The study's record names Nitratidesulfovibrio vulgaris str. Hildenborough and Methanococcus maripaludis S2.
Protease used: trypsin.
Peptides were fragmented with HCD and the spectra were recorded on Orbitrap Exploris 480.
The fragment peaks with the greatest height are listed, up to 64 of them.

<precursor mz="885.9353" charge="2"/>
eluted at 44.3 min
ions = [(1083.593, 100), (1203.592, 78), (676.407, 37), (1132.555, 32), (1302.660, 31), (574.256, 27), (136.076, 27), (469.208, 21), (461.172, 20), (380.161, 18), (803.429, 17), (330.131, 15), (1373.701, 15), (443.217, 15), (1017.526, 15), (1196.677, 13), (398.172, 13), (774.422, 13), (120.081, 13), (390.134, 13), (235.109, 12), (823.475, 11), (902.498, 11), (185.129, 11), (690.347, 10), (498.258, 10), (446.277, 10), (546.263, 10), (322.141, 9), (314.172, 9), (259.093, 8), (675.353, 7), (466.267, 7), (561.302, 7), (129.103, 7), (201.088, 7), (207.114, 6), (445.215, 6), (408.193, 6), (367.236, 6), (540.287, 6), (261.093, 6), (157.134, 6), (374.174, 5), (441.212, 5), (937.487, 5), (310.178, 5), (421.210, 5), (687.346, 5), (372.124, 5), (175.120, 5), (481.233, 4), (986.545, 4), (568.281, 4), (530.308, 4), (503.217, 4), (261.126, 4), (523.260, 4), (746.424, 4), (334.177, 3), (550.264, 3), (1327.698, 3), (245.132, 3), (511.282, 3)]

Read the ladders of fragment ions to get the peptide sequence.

The neutral mass calculated from the precursor m/z 885.9353 and charge 2+ is 1769.856 Da.

Starting from water plus a proton (19.018), the y series reads from the C-terminus:
y1 175.120: +156.102 = R
y ion 446.277: +271.157 = a gap, left open
y ion 561.302: +115.025 = D
y ion 690.347: +129.045 = E
y ion 803.429: +113.082 = L/I
y ion 902.498: +99.069 = V
y ion 1017.526: +115.028 = D
y ion 1132.555: +115.029 = D
y ion 1203.592: +71.037 = A
y ion 1302.660: +99.068 = V
y ion 1373.701: +71.041 = A
From the last y ion to the whole peptide (MH+): 397.16 = a gap, left open

b ladder from the N-terminus, baseline proton = 1.007:
b2 235.109: +234.102 = a gap that may be A + Y, or F + S, or H + P (this step gives no order)
b3 398.172: +163.063 = Y
b4 469.208: +71.036 = A
b5 568.281: +99.073 = V

Combined: <gap 234.102>YAVADDVLED<gap 271.157>R. These steps give only the mass of each gap. Mass does not tell L from I, so L stands for either.

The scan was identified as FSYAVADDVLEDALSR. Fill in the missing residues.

234.102 Da is FS, whose residues add up to 234.100.
271.157 Da is ALS, whose residues add up to 271.153.
Peptide mass: 1769.847 Da (calculated).

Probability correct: 99%
Assignments: {"175.120": "y1 +R", "446.277": "y4 +ALS", "561.302": "y5 +D", "690.347": "y6 +E", "803.429": "y7 +L", "902.498": "y8 +V", "1017.526": "y9 +D", "1132.555": "y10 +D", "1203.592": "y11 +A", "1302.660": "y12 +V", "1373.701": "y13 +A", "687.346": "y13^2", "235.109": "b2 +FS", "398.172": "b3 +Y", "469.208": "b4 +A", "568.281": "b5 +V", "380.161": "b3-18", "550.264": "b5-18", "207.114": "a2", "441.212": "a4", "540.287": "a5", "322.141": "internal SYA", "330.131": "internal DDV", "334.177": "internal YAV", "421.210": "internal SYAV", "120.081": "immonium F", "136.076": "immonium Y"}
Apparently also in the isolation window: IAEEMIPYFPLGVYK/2 at m/z 885.47, with b2 185.129, y2 310.178, b3 314.172, b4 443.217, y4 466.267, b5 574.256, y6 676.407, y7 823.475, y8 986.545, y9 1083.593, y10 1196.677